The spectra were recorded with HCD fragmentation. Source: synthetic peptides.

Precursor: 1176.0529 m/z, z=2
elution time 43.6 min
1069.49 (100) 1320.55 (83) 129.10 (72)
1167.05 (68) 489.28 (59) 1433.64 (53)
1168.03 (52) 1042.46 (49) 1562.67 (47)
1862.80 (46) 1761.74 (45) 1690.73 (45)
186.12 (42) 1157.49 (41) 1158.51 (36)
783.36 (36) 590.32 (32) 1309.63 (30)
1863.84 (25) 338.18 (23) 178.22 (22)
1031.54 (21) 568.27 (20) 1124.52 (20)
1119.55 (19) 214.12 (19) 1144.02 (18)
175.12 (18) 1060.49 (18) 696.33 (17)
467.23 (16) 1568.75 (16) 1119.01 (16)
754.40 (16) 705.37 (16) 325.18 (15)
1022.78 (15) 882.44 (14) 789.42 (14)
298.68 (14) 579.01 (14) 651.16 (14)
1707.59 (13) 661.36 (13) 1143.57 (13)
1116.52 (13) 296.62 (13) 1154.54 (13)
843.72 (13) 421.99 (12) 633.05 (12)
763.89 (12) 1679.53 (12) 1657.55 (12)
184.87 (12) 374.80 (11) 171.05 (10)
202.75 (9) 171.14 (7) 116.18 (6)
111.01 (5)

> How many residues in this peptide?
Residues: 19.

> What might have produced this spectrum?
NVKFTAQEIYDC[Carbamidomethyl]VSQTEYR
ID confidence: secure, 99%

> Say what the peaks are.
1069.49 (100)[y17++] 1320.55 (83)[y10+] 129.10 (72)[?]
1167.05 (68)[p-H2O++] 489.28 (59)[b4+] 1433.64 (53)[y11+]
1168.03 (52)[?] 1042.46 (49)[y8+] 1562.67 (47)[y12+]
1862.80 (46)[y15+] 1761.74 (45)[?] 1690.73 (45)[y13+]
186.12 (42)[a2+] 1157.49 (41)[y9+] 1158.51 (36)[?]
783.36 (36)[y6+] 590.32 (32)[b5+] 1309.63 (30)[b11+]
1863.84 (25)[?] 338.18 (23)[y2+] 178.22 (22)[?]
1031.54 (21)[b9+] 568.27 (20)[y4+] 1124.52 (20)[?]
1119.55 (19)[?] 214.12 (19)[b2+] 1144.02 (18)[?]
175.12 (18)[y1+] 1060.49 (18)[y17-H2O++] 696.33 (17)[y5+]
467.23 (16)[y3+] 1568.75 (16)[b13+] 1119.01 (16)[?]
754.40 (16)[?] 705.37 (16)[?] 325.18 (15)[b3-NH3+]
1022.78 (15)[?] 882.44 (14)[y7+] 789.42 (14)[b7+]
298.68 (14)[?] 579.01 (14)[?] 651.16 (14)[?]
1707.59 (13)[?] 661.36 (13)[b6+] 1143.57 (13)[?]
1116.52 (13)[?] 296.62 (13)[?] 1154.54 (13)[?]
843.72 (13)[?] 421.99 (12)[?] 633.05 (12)[?]
763.89 (12)[?] 1679.53 (12)[?] 1657.55 (12)[?]
184.87 (12)[?] 374.80 (11)[?] 171.05 (10)[?]
202.75 (9)[?] 171.14 (7)[?] 116.18 (6)[?]
111.01 (5)[?]